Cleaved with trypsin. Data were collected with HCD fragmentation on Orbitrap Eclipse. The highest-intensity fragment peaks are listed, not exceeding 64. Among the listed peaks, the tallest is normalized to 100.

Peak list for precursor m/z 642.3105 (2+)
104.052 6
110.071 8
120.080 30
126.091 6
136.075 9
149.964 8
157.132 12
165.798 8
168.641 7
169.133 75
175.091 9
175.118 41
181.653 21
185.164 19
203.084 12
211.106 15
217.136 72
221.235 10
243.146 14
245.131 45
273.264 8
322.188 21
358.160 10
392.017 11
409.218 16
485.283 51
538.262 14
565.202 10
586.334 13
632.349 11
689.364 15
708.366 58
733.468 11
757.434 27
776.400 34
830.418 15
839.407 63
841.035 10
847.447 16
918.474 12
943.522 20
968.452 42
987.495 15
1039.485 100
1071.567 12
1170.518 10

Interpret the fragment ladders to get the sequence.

The precursor m/z of 642.3105 at charge 2+ translates to a neutral mass of 1282.606 Da.

y ions read from the C-terminal end; the starting point is water plus a proton (19.018):
y1 175.118: +156.100 = R
y2 322.188: +147.070 = F
y3 409.218: +87.030 = S
y4 538.262: +129.044 = E
y6 708.366: +170.104 = a gap that could be A + V, or G + L/I
y7 839.407: +131.041 = M
y8 968.452: +129.045 = E
y9 1039.485: +71.033 = A
y10 1170.518: +131.033 = M
Spacing between the final y ion and MH+: 113.10 = L/I

That gives LMAEM[170.104]ESFR; these steps do not settle the rest. L stands for leucine or isoleucine, which have the same mass.

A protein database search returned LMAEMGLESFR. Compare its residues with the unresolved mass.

170.104 = GL (calculated 170.106)
Peptide mass: 1282.605 Da (calculated).

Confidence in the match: 99%
What each peak is: 104.052 = imm. M | 120.080 = imm. F | 175.091 = int(MA-CO) | 175.118 = y1 | 203.084 = int(MA) | 217.136 = a2 | 245.131 = b2 | 322.188 = y2 | 409.218 = y3 | 538.262 = y4 | 708.366 = y6 | 839.407 = y7 | 968.452 = y8 | 1039.485 = y9 | 1170.518 = y10